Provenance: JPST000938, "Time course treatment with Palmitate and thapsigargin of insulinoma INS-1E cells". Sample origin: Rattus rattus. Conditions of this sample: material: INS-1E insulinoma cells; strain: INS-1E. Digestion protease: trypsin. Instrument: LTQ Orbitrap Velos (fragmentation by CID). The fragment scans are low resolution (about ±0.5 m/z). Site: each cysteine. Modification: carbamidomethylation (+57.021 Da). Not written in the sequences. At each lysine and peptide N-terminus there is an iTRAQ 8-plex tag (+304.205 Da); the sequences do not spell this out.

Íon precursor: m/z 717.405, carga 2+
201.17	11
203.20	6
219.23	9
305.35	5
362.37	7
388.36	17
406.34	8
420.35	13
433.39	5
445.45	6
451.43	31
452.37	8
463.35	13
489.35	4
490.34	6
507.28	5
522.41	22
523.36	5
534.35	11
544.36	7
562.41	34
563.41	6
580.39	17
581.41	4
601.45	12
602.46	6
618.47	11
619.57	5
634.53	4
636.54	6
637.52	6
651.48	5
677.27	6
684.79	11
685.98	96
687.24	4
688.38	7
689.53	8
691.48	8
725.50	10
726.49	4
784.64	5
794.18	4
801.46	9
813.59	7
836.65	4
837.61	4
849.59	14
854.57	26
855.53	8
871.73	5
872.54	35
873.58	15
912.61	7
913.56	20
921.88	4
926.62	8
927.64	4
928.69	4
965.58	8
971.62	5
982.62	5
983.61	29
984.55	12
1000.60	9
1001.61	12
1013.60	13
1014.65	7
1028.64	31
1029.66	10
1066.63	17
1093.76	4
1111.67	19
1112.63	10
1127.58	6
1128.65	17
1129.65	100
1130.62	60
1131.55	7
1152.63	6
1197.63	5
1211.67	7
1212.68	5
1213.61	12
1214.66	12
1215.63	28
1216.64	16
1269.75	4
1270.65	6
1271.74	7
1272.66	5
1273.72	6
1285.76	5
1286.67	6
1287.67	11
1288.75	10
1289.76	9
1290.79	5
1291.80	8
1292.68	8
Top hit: TGVYEEK
Estimated confidence: 99%
Not ruled out: none
Chemical formula: C50[13C]14H104N14[15N]2O20
Intensity explained: 28%
Bond coverage: 6 of 6
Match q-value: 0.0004
Precursor neutral mass: 1432.795 Da
What each peak is:
mz,ion
406.34,b1
433.39,y1-H2O
445.45,b2-H2O
451.43,y1
452.37,y1 13C
463.35,b2
534.35,a3
544.36,b3-H2O
562.41,b3
580.39,y2
581.41,y2 13C
691.48,y3-H2O
725.50,b4
726.49,b4 13C
854.57,b5
872.54,y4
873.58,y4 13C
965.58,b6-H2O
971.62,y5
983.61,b6
984.55,b6 13C
1028.64,y6
1029.66,y6 13C